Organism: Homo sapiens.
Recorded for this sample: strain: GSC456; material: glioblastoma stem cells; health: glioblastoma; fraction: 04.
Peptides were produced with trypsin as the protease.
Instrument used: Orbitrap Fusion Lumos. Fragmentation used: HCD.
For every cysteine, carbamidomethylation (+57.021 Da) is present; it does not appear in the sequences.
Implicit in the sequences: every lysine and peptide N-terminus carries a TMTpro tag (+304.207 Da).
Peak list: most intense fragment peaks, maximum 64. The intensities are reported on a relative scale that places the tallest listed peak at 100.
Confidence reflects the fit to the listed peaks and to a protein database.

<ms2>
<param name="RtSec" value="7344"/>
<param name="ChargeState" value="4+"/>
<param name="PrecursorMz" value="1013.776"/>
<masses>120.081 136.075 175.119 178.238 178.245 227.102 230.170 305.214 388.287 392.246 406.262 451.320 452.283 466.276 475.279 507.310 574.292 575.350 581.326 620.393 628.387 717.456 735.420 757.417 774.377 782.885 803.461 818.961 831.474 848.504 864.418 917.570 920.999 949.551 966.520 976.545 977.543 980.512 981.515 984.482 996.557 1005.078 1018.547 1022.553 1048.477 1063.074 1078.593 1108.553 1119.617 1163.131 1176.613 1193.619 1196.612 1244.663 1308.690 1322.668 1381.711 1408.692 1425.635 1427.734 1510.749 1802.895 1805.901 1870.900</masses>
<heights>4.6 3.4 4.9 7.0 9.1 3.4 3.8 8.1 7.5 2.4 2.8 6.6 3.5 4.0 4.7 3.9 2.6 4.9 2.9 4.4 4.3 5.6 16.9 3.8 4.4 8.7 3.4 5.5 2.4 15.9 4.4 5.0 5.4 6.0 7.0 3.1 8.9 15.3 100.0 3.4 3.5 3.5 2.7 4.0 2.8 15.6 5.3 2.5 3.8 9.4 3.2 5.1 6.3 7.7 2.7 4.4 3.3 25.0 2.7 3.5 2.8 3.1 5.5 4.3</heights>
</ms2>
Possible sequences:
1) TTIDLTEDENQYSIGNLKPDTEYEVSLISR (confident, 99%)
Modified residues: only the fixed ones
Molecular formula: C164[13C]14H285N39[15N]4O63
Calculated monoisotopic mass: 4051.0770 Da
Intensity explained: 41%
Bonds covered: 22 of 29
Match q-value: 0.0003
Organism: Homo sapiens
Order taken from the database: G15-N16, P19-D20, T21-E22, E24-V25, S26-S29
What each peak is: y12 at 1408.69 | b4 at 735.42 | b5 at 848.50 | y16++ at 1063.07 | y18++ at 1163.13 | y14++ at 977.54 | whole tag at 305.21 | y19++ at 1244.66 | y8 at 966.52 | y10 at 1196.61 | b6 at 949.55 | int. GNLK at 717.46 | y13++ at 921.00 | b7 at 1078.59 | b8 at 1193.62 | y5 at 575.35 | y1 at 175.12 | b9 at 1322.67 | b3 at 620.39 | b2 at 507.31 | y17++ at 1119.62 | y7 at 803.46 | imm Y at 136.08 | b1 at 406.26 | y20++ at 1308.69